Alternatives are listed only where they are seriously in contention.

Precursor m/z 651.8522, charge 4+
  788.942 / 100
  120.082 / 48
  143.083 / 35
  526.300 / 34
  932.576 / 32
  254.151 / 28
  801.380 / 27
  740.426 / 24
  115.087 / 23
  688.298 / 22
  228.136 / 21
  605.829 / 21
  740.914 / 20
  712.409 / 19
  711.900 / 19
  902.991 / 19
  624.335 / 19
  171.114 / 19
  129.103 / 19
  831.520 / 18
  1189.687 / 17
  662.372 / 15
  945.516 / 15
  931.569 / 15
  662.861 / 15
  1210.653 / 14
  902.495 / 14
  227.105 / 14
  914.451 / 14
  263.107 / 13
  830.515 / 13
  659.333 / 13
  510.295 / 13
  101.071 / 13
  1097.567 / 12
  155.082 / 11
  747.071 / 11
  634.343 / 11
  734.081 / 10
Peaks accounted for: 115.087 is a2 | 120.082 is Imm-F | 129.103 is y1-H2O | 143.083 is b2 | 155.082 is PG internal | 171.114 is GI internal | 227.105 is PE internal | 228.136 is LN internal | 254.151 is PGV internal | 263.107 is FD internal | 510.295 is PEGIL internal | 526.300 is y14^3 | 605.829 is y10^2 | 624.335 is PEGILN internal | 662.372 is y11^2 | 688.298 is b7 | 711.900 is y12^2 | 734.081 is y20^3 | 740.426 is y13^2 | 788.942 is y14^2 | 801.380 is b8 | 902.495 is y16^2 | 902.991 is y16^2 M+1 | 914.451 is b9 | 1097.567 is y9 | 1210.653 is y10
Shortlist:
1) AAFDPEGILNPGVILNDDKEVHLK	fairly high, 90%
Monoisotopic mass: 2603.3595 Da | Mass error: +7.7 ppm | Matched intensity: 74% | Neutral mass: 2603.380 Da | Residues the ladder does not order: F3-D4, P5-G7, N16-K24

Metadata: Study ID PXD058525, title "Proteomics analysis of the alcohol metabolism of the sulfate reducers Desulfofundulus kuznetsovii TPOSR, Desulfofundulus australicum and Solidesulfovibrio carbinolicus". Sample details: material: cells; genotype: wild type; treatment: electron donor: ethanol; dose: 20 mM; medium: sulfate basal medium with cobalt and vitamin B12; time: mid-exponential phase. Enzyme: trypsin. Instrument = Orbitrap Exploris 480; fragmentation = HCD.